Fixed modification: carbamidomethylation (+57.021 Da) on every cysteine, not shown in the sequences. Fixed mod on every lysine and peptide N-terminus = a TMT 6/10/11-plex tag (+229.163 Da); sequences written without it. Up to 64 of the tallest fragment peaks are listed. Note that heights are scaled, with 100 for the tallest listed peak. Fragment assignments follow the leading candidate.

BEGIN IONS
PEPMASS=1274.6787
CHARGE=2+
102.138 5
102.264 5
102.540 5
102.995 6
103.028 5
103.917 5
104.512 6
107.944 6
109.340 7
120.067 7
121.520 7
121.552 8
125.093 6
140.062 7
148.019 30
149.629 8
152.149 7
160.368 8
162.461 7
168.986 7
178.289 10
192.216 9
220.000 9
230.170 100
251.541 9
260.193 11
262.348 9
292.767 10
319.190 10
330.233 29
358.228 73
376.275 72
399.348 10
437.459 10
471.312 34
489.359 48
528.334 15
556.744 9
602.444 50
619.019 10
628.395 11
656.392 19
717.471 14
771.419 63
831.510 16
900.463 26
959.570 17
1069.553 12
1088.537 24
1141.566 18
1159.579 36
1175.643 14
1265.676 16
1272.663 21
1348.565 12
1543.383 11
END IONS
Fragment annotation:
ion	m/z
cleaved tag	230.170
a1	330.233
b1	358.228
y1	376.275
b2	471.312
y2	489.359
b3	528.334
y3	602.444
a4	628.395
b4	656.392
y4	717.471
b5	771.419
y5	831.510
b6	900.463
y6	959.570
b8	1088.537
b9-H2O	1141.566
b9	1159.579
y8	1175.643
precursor-H2O^2	1265.676
b10	1272.663
Possible peptides:
  QLGQDESTAITSEQNDILK - 99%
PTMs: only the fixed ones | Theoretical neutral mass: 2547.3434 Da | Error: -0.2 ppm | Share of listed intensity explained: 70% | Backbone bonds with an ion: 16 of 18 | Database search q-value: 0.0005 | Species: Mus musculus | Neutral mass: 2547.343 Da | Residues the ladder does not order: S7-T8, S12-E13

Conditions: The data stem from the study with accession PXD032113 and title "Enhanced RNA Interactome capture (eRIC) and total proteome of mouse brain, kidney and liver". Taxon: Mus musculus. Sample conditions: strain: C57BL/6J; genotype: wild type. Proteolysis: trypsin. MS instrument: Orbitrap Fusion Lumos.